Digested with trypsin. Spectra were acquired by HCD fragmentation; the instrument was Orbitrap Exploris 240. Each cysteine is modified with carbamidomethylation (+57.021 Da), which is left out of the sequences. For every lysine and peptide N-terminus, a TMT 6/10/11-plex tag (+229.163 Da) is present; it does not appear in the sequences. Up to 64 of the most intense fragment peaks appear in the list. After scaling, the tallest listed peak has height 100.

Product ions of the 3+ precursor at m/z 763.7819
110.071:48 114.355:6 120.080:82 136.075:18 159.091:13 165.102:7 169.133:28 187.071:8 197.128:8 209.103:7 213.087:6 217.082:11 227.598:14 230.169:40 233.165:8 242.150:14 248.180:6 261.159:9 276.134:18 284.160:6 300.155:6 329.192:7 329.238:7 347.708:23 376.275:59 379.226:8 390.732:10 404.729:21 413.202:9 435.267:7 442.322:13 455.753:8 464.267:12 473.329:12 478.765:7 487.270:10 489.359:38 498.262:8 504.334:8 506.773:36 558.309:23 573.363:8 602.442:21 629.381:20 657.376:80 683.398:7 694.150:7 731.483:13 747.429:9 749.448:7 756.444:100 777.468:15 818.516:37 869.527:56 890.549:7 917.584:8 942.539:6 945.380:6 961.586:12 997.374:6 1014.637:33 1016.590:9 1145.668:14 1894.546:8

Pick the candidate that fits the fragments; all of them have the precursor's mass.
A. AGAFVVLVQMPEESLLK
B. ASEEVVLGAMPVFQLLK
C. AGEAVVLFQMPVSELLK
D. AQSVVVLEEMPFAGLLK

Option C.

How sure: firm
Marked peaks: 376.275 = y1, 489.359 = y2, 602.442 = y3, 731.483 = y4, 818.516 = y5, 917.584 = y6, 1014.637 = y7, 1145.668 = y8, 487.270 = b3, 558.309 = b4, 657.376 = b5, 756.444 = b6, 869.527 = b7, 1016.590 = b8, 629.381 = a5, 169.133 = internal PV-CO, 187.071 = internal GE, 197.128 = internal PV, 217.082 = internal SE, 233.165 = internal LF-CO, 261.159 = internal LF, 276.134 = internal FQ, 284.160 = internal PVS, 300.155 = internal EAV, 413.202 = internal PVSE, 120.080 = imm. F, 230.169 = intact tag